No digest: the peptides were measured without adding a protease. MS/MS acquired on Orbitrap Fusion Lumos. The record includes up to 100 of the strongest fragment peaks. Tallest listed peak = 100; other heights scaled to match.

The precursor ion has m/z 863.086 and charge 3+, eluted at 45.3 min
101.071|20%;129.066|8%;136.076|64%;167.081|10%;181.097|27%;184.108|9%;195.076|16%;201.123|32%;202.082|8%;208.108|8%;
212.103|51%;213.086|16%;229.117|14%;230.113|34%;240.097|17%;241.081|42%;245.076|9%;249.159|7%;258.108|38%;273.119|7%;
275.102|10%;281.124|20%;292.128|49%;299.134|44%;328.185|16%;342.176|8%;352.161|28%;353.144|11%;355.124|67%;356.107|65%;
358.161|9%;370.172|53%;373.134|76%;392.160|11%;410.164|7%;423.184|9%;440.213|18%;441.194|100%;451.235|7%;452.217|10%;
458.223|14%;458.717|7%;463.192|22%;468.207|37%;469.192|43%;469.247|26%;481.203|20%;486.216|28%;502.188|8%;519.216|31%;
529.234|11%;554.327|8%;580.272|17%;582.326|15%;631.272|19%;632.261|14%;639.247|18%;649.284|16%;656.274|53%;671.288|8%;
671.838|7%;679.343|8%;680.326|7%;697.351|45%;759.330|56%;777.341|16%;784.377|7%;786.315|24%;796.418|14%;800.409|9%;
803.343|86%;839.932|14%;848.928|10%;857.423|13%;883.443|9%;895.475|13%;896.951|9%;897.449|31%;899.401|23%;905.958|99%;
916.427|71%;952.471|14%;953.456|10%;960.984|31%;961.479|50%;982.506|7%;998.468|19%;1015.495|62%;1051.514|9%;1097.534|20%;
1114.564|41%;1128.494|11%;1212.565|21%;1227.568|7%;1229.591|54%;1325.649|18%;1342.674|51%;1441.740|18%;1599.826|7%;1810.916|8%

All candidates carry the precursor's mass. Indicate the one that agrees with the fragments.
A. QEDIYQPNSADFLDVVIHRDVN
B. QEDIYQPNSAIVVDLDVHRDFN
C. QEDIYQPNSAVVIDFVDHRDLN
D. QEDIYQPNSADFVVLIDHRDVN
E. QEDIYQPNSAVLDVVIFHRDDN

The answer is QEDIYQPNSAVLDVVIFHRDDN, option E. b and y ions with a match: 12 for A, 14 for B, 15 for C, 12 for D and 21 for E.

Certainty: 99%
Annotated peaks: a1 at 101.071, immonium Y at 136.076, int PN-CO at 184.108, int DI-CO at 201.123, int NS at 202.082, int PN at 212.103, int DI at 229.117, a2 at 230.113, b2-H2O at 240.097, b2-NH3 at 241.081, int ED at 245.076, b2 at 258.108, int NSA at 273.119, int PNS-H2O at 281.124, int YQ at 292.128, int PNS at 299.134, int VLD at 328.185, b3-H2O at 355.124, b3-NH3 at 356.107, int EDI at 358.161, int PNSA at 370.172, b3 at 373.134, a4 at 458.223, y7(2+) at 458.717, b4-H2O at 468.207, b4-NH3 at 469.192, b4 at 486.216, y4-NH3 at 502.188, y4 at 519.216, int PNSAVL at 582.326, b5-H2O at 631.272, b5-NH3 at 632.261, y5-NH3 at 639.247, b5 at 649.284, y5 at 656.274, y11(2+) at 671.838, b6-H2O at 759.330, b6 at 777.341, y6-NH3 at 786.315, y14(2+) at 800.409, y6 at 803.343, y15(2+) at 857.423, y16-H2O(2+) at 896.951, y16-NH3(2+) at 897.449, y7-NH3 at 899.401, y16(2+) at 905.958, y7 at 916.427, y17-H2O(2+) at 960.984, y17-NH3(2+) at 961.479, y8-NH3 at 998.468, y8 at 1015.495, y18(2+) at 1051.514, y9-NH3 at 1097.534, y9 at 1114.564, b10-H2O at 1128.494, y10-NH3 at 1212.565, b11-H2O at 1227.568, y10 at 1229.591, y11-NH3 at 1325.649, y11 at 1342.674, y12 at 1441.740, y16 at 1810.916